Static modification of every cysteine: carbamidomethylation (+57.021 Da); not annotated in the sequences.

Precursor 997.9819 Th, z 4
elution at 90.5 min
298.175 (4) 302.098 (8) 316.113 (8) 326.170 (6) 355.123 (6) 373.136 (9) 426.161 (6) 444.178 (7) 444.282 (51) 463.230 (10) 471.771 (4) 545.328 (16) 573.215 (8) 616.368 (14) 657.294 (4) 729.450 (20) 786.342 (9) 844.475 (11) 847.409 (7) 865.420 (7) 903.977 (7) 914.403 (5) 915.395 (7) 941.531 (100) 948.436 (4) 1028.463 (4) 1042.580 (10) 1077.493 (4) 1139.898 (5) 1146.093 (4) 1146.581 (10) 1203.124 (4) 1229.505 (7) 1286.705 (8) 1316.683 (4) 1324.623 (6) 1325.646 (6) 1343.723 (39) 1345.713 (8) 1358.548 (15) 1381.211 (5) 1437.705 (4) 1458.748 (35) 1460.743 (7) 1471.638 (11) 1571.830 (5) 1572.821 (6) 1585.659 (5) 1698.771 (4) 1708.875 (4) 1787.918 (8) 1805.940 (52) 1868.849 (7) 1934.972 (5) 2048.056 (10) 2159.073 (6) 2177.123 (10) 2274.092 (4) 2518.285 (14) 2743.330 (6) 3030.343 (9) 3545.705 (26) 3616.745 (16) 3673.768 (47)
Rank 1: ADEGAEYDQHIEINLNELEPHIN[Deamidated]GPFTPDLATPISK (confidence 0.99)
Molecular formula: C176H266N44O62
Calculated monoisotopic mass: 3987.9014 Da
Mass error: -0.7 ppm
Matched intensity: 79%
Protein: Aconitate hydratase, mitochondrial (SMACR_03518, A0A8S9A201)
Residues: 332-367
Precursor neutral mass: 3987.898 Da
Identified fragments:
mz,ion
444.282,y4+
545.328,y5+
616.368,y6+
729.450,y7+
844.475,y8+
941.531,y9+
1042.580,y10+
1286.705,y12+
1343.723,y13+
1458.748,y14+
1571.830,y15+
1708.875,y16+
1805.940,y17+
1934.972,y18+
2048.056,y19+
2177.123,y20+
1146.093,y21++
2518.285,y23+
3616.745,y32+
3673.768,y33+
316.113,b3+
373.136,b4+
444.178,b5+
573.215,b6+
1229.505,b11+
1358.548,b12+
1471.638,b13+
1585.659,b14+
1698.771,b15+
1787.918,y17-H2O+
2159.073,y20-H2O+
355.123,b4-H2O+
426.161,b5-H2O+
3030.343,b27-H2O+
298.175,internal-PIS
302.098,internal-DEG
326.170,internal-PDL
463.230,internal-PHIN[Deamidated]
1572.821,y15+ 13C

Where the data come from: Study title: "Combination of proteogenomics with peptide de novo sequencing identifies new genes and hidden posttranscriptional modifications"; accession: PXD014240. Organism of origin: Sordaria macrospora. Protein digestion was performed with trypsin.